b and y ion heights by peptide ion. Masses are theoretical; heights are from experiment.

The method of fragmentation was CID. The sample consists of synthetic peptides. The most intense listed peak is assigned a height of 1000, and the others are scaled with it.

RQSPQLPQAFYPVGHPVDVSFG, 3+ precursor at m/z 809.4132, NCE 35
235.130=20 b4++, 285.167=10 b2, 310.140=71 y3, 355.701=10 b6++, 409.208=20 y4,
468.257=20 b8++, 503.775=91 b9++, 507.256=40 y10++, 524.235=20 y5, 555.783=162 y11++,
577.309=202 b10++, 597.310=20 b5, 623.304=10 y6, 637.314=131 y12++, 658.841=1000 b11++,
707.367=81 b12++, 710.394=172 b6, 720.356=101 y7, 746.367=40 y14++, 756.902=212 b13++,
785.412=61 b14++, 853.942=71 b15++, 857.415=20 y8, 858.923=151 y16++, 902.468=20 b16++,
914.437=91 y9, 915.465=71 y17++, 935.506=20 b8, 952.002=202 b17++, 979.494=20 y18++,
1006.543=30 b9, 1009.516=242 b18++, 1013.505=30 y10, 1059.050=849 b19++, 1102.566=909 b20++,
1110.558=434 y11, 1135.566=20 y21++, 1153.611=61 b10, 1273.621=71 y12, 1316.675=61 b11

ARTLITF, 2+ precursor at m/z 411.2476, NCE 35
166.086=510 y1, 228.146=30 b2, 267.134=690 y2, 329.193=120 b3, 380.218=100 y3,
442.277=120 b4, 555.361=870 b5, 594.350=30 y5, 656.409=1000 b6

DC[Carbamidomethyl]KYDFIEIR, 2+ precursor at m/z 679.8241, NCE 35
276.065=50 b2, 288.203=130 y2, 404.160=20 b3, 417.246=50 y3, 530.330=70 y4,
542.295=160 y8++, 567.223=90 b4, 622.311=1000 y9++, 792.425=230 y6, 829.319=200 b6,
942.403=20 b7, 955.488=410 y7, 1071.445=50 b8, 1083.583=70 y8, 1184.529=20 b9

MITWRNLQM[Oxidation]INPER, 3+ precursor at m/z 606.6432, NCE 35
245.132=50 b2, 346.180=20 b3, 388.192=20 y6++, 401.214=100 y3, 452.221=20 y7++,
458.247=10 b7++, 508.763=20 y8++, 515.257=110 y4, 522.276=50 b8++, 532.259=10 b4,
595.794=110 b9++, 628.341=50 y5, 643.835=60 y10++, 652.336=50 b10++, 709.358=80 b11++,
736.875=140 y11++, 775.377=60 y6, 787.399=1000 y12++, 802.403=10 b6, 843.941=80 y13++,
903.435=20 y7, 915.487=20 b7

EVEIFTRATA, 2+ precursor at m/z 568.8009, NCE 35
191.103=110 y2, 229.118=80 b2, 262.140=60 y3, 358.161=150 b3, 390.224=30 y7++,
418.241=170 y4, 438.235=60 b7++, 454.745=90 y8++, 471.245=220 b4, 473.753=130 b8++,
504.280=40 y9++, 519.289=470 y5, 524.277=980 b9++, 618.313=110 b5, 666.357=1000 y6,
719.361=90 b6, 779.441=240 y7, 875.462=170 b7, 908.484=260 y8, 946.499=320 b8

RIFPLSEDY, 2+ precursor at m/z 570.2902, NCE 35
182.081=150 y1, 270.192=40 b2, 297.108=300 y2, 417.261=1000 b3, 422.240=20 b7++,
426.151=80 y3, 479.753=260 b8++, 513.183=290 y4, 514.314=60 b4, 626.267=10 y5,
627.398=460 b5, 714.430=250 b6, 723.320=940 y6, 843.472=450 b7, 870.388=60 y7,
958.499=580 b8

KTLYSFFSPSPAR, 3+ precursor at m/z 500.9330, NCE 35
175.119=21 y1, 215.624=21 y4++, 264.150=667 y5++, 307.666=387 y6++, 343.209=194 y3,
370.703=11 b6++, 381.201=140 y7++, 430.241=323 y4, 444.237=215 b7++, 454.735=21 y8++,
487.753=914 b8++, 506.297=32 b4, 527.294=1000 y5, 536.279=32 b9++, 579.783=43 y10++,
593.329=43 b5, 614.326=280 y6, 686.848=21 y12++, 740.398=247 b6, 761.394=54 y7,
887.466=226 b7, 974.498=247 b8

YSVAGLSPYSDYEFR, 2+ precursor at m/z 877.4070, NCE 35
322.187=20 y2, 350.171=10 b3, 421.208=20 b4, 451.230=20 y3, 478.230=10 b5,
490.211=10 y7++, 538.738=10 y8++, 582.254=10 y9++, 591.314=70 b6, 614.293=70 y4,
678.346=90 b7, 702.825=100 y12++, 729.320=30 y5, 752.359=80 y13++, 816.352=70 y6,
938.462=20 b9, 979.416=30 y7, 1076.468=1000 y8, 1140.521=40 b11, 1163.500=970 y9,
1276.584=90 y10, 1303.584=20 b12, 1333.606=230 y11, 1404.643=90 y12, 1432.627=20 b13,
1579.695=20 b14

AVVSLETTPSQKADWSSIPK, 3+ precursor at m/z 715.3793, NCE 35
244.166=50 y2, 270.181=40 b3, 357.250=40 y3, 444.282=20 y4, 452.232=100 y8++,
470.297=80 b5, 516.280=40 y9++, 531.314=40 y5, 580.309=20 y10++, 599.340=90 b6,
621.340=40 b12++, 623.825=40 y11++, 656.859=60 b13++, 672.351=760 y12++, 700.388=160 b7,
722.875=120 y13++, 773.399=480 y14++, 801.435=130 b8, 807.412=50 b15++, 832.420=80 y7,
837.920=750 y15++, 850.928=20 b16++, 894.444=370 b17++, 898.488=20 b9, 903.457=60 y8,
937.978=1000 y17++, 950.986=70 b18++, 985.520=20 b10, 987.513=970 y18++, 999.513=20 b19++,
1113.579=10 b11